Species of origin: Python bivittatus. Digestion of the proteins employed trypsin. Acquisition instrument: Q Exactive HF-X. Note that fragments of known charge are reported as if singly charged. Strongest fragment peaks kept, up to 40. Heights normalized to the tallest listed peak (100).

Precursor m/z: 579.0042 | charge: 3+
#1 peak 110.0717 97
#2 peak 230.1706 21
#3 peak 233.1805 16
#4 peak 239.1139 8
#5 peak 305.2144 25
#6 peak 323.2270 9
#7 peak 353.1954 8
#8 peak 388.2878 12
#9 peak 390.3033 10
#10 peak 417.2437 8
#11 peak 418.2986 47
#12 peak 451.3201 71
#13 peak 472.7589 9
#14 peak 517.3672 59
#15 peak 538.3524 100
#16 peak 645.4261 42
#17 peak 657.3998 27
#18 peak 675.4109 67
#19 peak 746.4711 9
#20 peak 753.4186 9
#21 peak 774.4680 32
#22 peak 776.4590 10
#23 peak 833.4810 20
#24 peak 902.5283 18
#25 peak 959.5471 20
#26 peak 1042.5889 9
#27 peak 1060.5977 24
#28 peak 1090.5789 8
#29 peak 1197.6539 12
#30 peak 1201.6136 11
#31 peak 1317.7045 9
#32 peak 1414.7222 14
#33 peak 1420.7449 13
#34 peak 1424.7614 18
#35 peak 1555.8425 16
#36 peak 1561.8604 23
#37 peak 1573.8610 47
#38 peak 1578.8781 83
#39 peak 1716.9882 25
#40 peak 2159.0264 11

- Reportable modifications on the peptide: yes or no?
  Yes. On the peptide: a TMTpro tag on the N-terminus and a TMTpro tag on K10.

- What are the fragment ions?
  y1 at 451.3201, y2 at 538.3524, y3 at 675.4109, y4 at 776.4590, y5 at 833.4810, y5^2+ at 417.2437, y7 at 1090.5789, y9 at 1317.7045, b1 at 418.2986, b2 at 517.3672, b3 at 645.4261, b4 at 774.4680, b5 at 902.5283, b6 at 959.5471, b7 at 1060.5977, b8 at 1197.6539, y3-18 at 657.3998, y6-17^2+ at 472.7589, y8-17 at 1201.6136, b7-18 at 1042.5889, a1 at 390.3033, a4 at 746.4711, int. TH at 239.1139, immonium H at 110.0717, cleaved tag at 305.2144

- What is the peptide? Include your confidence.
  1. [TMTpro]-LVQEQGTHSK[TMTpro] | 99%

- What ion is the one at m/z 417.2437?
  The signal at m/z 417.2437 corresponds to y5^2+, namely the last 5 residues (GTHSK), charge 2+.

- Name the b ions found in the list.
  b1, b2, b3, b4, b5, b6, b7 and b8.

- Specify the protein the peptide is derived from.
  Myosin-10 isoform X1 (LOC103064982, A0A9F5N6L5), residues 559 to 568.